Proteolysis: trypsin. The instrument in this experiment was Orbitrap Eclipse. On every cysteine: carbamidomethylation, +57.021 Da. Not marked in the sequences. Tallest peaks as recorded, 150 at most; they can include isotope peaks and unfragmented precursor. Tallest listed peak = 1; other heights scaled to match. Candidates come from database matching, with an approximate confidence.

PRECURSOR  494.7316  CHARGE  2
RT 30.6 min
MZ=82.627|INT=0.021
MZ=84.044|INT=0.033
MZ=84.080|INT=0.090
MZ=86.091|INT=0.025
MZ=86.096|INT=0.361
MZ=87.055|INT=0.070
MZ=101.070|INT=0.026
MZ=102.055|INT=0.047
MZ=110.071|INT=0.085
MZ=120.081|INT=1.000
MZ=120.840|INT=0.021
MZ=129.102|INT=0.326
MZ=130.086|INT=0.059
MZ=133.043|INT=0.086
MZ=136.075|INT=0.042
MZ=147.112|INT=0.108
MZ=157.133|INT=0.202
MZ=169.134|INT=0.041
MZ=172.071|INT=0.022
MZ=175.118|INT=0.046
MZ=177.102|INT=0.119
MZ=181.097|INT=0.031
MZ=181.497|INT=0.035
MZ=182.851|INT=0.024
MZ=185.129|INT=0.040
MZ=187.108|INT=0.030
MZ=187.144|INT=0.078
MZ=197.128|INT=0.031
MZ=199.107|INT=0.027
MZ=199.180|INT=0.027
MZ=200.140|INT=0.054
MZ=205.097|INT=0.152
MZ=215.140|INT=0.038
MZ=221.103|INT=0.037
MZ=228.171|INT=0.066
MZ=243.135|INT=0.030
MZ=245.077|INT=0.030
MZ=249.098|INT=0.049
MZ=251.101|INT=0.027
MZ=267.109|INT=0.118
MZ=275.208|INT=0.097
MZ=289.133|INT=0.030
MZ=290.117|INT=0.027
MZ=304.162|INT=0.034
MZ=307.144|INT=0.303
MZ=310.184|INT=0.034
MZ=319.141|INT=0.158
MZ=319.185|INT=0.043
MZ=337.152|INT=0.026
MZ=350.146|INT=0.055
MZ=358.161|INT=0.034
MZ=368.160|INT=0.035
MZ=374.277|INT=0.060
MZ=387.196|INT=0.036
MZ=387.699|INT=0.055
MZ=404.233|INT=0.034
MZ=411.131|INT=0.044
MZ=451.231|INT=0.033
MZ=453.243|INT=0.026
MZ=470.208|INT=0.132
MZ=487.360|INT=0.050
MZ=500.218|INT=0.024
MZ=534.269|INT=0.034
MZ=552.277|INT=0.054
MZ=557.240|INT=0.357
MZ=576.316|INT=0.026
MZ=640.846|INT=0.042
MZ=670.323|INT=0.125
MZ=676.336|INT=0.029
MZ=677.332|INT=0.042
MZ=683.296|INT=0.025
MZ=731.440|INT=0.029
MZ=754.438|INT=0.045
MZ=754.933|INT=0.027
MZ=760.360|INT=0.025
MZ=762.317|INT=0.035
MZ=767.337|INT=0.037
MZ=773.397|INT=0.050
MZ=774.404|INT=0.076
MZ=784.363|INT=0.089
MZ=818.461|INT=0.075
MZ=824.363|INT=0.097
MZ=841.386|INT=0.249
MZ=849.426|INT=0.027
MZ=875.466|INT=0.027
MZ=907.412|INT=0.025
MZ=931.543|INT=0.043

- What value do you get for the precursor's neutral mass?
  (m/z − 1.00728) × 2 = 987.449 Da.

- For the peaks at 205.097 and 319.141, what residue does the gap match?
  Difference 114.044, in line with asparagine (N) (residue mass 114.043).

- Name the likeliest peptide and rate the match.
    FGNISYCK	confident, 99%

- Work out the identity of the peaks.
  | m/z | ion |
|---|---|
| 84.080 | K-NH3 immonium |
| 86.096 | L/I immonium |
| 87.055 | N immonium |
| 120.081 | F immonium |
| 129.102 | y1-H2O |
| 130.086 | y1-NH3 |
| 133.043 | C(cam) immonium |
| 136.075 | Y immonium |
| 147.112 | y1 |
| 172.071 | internal-GN |
| 177.102 | a2 |
| 205.097 | b2 |
| 251.101 | internal-SY |
| 289.133 | y2-H2O |
| 290.117 | y2-NH3 |
| 307.144 | y2 |
| 319.141 | b3 |
| 411.131 | internal-SYC |
| 470.208 | y3 |
| 557.240 | y4 |
| 670.323 | y5 |
| 767.337 | y6-NH3 |
| 784.363 | y6 |
| 824.363 | y7-NH3 |
| 841.386 | y7 |

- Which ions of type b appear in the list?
  b2 and b3.

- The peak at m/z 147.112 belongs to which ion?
  m/z 147.112: y1, the last residue (K), charge 1+.

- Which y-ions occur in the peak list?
  y1, y2, y3, y4, y5, y6 and y7.

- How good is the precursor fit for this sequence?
  The m/z calculates to 494.7315, so the error is +0.2 ppm.